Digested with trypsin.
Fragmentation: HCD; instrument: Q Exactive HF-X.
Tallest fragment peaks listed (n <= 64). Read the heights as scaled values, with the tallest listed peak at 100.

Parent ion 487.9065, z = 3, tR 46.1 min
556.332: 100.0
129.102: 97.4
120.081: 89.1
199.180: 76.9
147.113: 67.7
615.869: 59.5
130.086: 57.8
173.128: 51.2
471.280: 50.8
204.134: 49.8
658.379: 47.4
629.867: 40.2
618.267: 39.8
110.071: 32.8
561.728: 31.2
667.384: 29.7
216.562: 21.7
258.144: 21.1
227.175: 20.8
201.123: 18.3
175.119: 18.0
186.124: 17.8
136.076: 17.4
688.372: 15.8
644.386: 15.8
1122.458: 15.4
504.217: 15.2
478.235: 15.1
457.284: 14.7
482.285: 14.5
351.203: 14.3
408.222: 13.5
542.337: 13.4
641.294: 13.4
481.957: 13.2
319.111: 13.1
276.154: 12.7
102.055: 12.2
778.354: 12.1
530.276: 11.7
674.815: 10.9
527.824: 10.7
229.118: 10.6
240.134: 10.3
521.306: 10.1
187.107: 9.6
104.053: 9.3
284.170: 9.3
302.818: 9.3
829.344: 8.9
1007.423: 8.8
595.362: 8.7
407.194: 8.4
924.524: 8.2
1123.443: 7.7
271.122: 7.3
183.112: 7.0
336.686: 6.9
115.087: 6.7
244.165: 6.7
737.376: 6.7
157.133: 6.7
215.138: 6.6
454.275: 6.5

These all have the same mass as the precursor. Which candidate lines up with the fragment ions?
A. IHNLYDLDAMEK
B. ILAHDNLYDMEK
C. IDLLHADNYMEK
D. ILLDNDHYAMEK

The answer is D.

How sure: high, 99%
Explained peaks: 147.113: y1 | 276.154: y2 | 407.194: y3 | 478.235: y4 | 641.294: y5 | 778.354: y6 | 1007.423: y8 | 504.217: y8²⁺ | 1122.458: y9 | 561.728: y9²⁺ | 618.267: y10²⁺ | 674.815: y11²⁺ | 227.175: b2 | 129.102: y1-H2O | 130.086: y1-NH3 | 258.144: y2-H2O | 199.180: a2 | 102.055: imm(E) | 104.053: imm(M) | 110.071: imm(H) | 136.076: imm(Y)